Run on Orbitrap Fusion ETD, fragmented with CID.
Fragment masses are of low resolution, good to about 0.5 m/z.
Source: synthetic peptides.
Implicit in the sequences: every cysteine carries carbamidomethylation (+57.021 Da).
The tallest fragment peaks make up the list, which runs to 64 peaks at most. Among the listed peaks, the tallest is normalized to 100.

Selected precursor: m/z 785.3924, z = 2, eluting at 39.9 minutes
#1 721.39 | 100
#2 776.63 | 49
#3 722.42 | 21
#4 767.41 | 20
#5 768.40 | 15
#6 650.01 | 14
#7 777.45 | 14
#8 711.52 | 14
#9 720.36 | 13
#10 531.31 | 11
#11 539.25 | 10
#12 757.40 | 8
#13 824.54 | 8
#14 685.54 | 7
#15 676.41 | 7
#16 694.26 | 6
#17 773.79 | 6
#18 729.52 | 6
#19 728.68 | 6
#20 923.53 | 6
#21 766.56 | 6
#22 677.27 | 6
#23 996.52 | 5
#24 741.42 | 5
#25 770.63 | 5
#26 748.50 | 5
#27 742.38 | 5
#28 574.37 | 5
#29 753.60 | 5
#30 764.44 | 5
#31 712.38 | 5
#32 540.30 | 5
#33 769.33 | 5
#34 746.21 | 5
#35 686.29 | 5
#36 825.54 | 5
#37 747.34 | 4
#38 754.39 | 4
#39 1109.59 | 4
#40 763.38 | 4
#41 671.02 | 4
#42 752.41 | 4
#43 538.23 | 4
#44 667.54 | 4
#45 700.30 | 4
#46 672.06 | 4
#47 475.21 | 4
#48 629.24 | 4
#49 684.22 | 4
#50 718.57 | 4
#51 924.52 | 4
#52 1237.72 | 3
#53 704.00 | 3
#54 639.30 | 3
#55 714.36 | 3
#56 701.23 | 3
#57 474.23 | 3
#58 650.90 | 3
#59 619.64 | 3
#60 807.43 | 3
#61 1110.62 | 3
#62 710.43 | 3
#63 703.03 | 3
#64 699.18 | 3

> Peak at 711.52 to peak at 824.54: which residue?
The residue mass of leucine or isoleucine (L/I) is 113.08, which matches the gap of 113.02.

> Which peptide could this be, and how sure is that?
EAMEWVIHKLNAE
Confidence: secure, 99%

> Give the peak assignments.
574.37: y5, 711.52: y6, 824.54: y7, 923.53: y8, 1109.59: y9, 996.52: b8, 1237.72: b10, 629.24: b5-H2O, 776.63: precursor-H2O++, 712.38: y6 13C, 825.54: y7 13C, 924.52: y8 13C, 1110.62: y9 13C

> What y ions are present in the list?
y5, y6, y7, y8 and y9.